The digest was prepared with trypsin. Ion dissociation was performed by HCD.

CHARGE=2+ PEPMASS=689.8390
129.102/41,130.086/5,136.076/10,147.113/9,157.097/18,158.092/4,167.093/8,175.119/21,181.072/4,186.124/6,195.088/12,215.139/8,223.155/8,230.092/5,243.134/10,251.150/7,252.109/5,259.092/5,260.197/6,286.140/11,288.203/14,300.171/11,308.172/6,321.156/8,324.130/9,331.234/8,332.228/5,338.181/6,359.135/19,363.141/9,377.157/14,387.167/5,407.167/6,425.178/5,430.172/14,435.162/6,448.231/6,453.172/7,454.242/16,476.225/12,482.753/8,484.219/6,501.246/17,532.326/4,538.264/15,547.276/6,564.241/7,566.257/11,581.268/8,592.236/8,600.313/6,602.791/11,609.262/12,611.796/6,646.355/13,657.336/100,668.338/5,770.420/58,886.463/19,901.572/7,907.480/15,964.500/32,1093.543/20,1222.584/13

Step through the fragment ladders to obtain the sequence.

Given a precursor m/z of 689.8390 and a charge of 2+, the neutral mass equals 1377.663 Da.

Starting from water plus a proton (19.018), the y series reads from the C-terminus:
y1 175.119: +156.101 = R
y2 338.181: +163.062 = Y
y3 501.246: +163.065 = Y
y4 600.313: +99.067 = V
y5 657.336: +57.023 = G
y6 770.420: +113.084 = L/I
y7 907.480: +137.060 = H
y8 964.500: +57.020 = G
y9 1093.543: +129.043 = E
y10 1222.584: +129.041 = E
Subtracting the last y ion from MH+: 156.09 = a gap that could be R, or G + V

From the N-terminus, the b series, with one proton (1.007) as its origin:
b(n) 157.097: +156.090 = a gap that could be R, or G + V
b(n) 286.140: +129.043 = E
b(n) 609.262: +323.122 = a gap that could be H + W

Putting the steps together: <gap 156.090>EEGHLGVYYR. This is not a full sequence. Leu and Ile weigh the same, so both are written L.

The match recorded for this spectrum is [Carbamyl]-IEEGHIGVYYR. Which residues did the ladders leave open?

[Carbamyl]-I weighs 156.090, for the gap of 156.090.
The whole peptide comes to 1377.668 Da, against 1377.663 measured.

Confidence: almost certain, 99%
Explained peaks: 175.119 is y1, 338.181 is y2, 501.246 is y3, 600.313 is y4, 657.336 is y5, 770.420 is y6, 907.480 is y7, 454.242 is y7++, 964.500 is y8, 482.753 is y8++, 1093.543 is y9, 547.276 is y9++, 1222.584 is y10, 611.796 is y10++, 157.097 is b1, 286.140 is b2, 609.262 is b5, 602.791 is b10++, 158.092 is y1-NH3, 321.156 is y2-NH3, 484.219 is y3-NH3, 129.102 is a1, 581.268 is a5, 167.093 is int. GH-CO, 195.088 is int. GH, 223.155 is int. HI-CO, 251.150 is int. HI, 259.092 is int. EE, 308.172 is int. GHI, 324.130 is int. EGH, 453.172 is int. EEGH, 136.076 is immonium Y